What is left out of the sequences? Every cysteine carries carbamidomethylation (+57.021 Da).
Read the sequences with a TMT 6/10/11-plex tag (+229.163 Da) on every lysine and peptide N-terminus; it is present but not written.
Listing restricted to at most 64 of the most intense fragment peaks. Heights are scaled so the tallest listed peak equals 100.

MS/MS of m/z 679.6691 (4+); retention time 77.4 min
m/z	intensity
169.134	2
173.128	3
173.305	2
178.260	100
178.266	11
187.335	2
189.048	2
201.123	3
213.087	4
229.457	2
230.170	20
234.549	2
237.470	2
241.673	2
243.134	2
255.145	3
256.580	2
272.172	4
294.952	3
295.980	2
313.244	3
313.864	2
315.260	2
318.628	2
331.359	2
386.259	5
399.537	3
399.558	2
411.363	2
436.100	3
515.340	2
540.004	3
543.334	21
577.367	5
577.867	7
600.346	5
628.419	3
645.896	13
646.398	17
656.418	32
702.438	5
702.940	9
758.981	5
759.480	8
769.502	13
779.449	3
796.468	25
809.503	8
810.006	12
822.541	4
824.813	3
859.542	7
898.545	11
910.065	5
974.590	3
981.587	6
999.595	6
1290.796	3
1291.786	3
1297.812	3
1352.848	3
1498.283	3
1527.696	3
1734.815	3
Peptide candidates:
- IAELLETVTLIHKPVSLQPR 99%
PTMs: only the fixed ones
Monoisotopic mass: 2714.6464 Da
Mass error: +0.3 ppm
Share of listed intensity explained: 52%
Bond coverage: 13 of 19
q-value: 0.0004
Order taken from the database: I1-E3, P14-V15, S16-Q18, P19-R20
What each peak is: 656.42 [b4] | 796.47 [y7] | 543.33 [b3] | 230.17 [whole tag] | 646.40 [y9^2 M+1] | 769.50 [b5] | 645.90 [y9^2] | 810.01 [y12^2 M+1] | 898.55 [b6] | 759.48 [y11^2 M+1] | 809.50 [y12^2] | 577.87 [y8^2 M+1] | 999.60 [b7] | 981.59 [b7-18] | 600.35 [y5] | 758.98 [y11^2] | 577.37 [y8^2] | 702.44 [y10^2] | 272.17 [y2] | 628.42 [a4] | 540.00 [y12^3] | 1290.80 [y9] | 255.15 [y2-17] | 515.34 [a3] | 315.26 [a1]

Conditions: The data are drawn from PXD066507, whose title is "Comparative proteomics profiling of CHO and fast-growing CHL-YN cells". Species sampled: Cricetulus griseus. Experimental condition: tmt channels: CHO-K1-IgG cells, CHL-YN-IgG cells, lung tissue (triplicates); fraction: 23. Protease used: trypsin. Measured on Orbitrap Fusion Lumos (HCD).